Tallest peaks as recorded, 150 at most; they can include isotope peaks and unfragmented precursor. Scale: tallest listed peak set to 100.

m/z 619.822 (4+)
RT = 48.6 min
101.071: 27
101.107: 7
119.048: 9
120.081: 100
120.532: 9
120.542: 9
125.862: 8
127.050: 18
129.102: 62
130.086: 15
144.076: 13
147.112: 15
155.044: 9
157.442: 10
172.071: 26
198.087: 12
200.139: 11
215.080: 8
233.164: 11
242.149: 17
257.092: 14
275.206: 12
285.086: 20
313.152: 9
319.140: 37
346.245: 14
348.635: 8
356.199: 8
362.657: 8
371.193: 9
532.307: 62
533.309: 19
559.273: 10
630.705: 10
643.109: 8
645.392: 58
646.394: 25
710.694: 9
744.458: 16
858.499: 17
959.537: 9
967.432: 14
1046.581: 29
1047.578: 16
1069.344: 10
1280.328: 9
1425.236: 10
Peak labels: 147.112 is y1+ | 275.206 is y2+ | 346.245 is y3+ | 532.307 is y5+ | 645.392 is y6+ | 744.458 is y7+ | 858.499 is y8+ | 1046.581 is y10+ | 172.071 is b2+ | 319.140 is b3+ | 129.102 is y1-H2O+ | 130.086 is y1-NH3+ | 155.044 is b2-NH3+ | 144.076 is a2+ | 200.139 is internal AK | 242.149 is internal IQ | 313.152 is internal PSQ | 371.193 is internal LGEA | 101.071 is imm(Q) | 101.107 is imm(K) | 120.081 is imm(F) | 533.309 is y5+ isotope | 646.394 is y6+ isotope | 1047.578 is y10+ isotope
Match: NGFIQSLKDDPSQSTNVLGEAKK [very strong, 99%]
Chemical formula: C106H174N30O38 | Calculated monoisotopic mass: 2475.2605 Da | Matched intensity: 72% | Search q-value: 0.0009 | Protein: Immunoglobulin G-binding protein A (spa, P38507) | Position in protein: 123-145 | Organism: Staphylococcus aureus

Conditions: The sample comes from Mus musculus. Sample conditions: strain: Fh1fl/fl cell line; material: cells; genotype: wild type (Fh1 floxed); time: 48 hours culture; extract: RIME immunoprecipitation, on-bead tryptic digest. Digest: trypsin. Spectra from Q Exactive HF, fragmentation method HCD.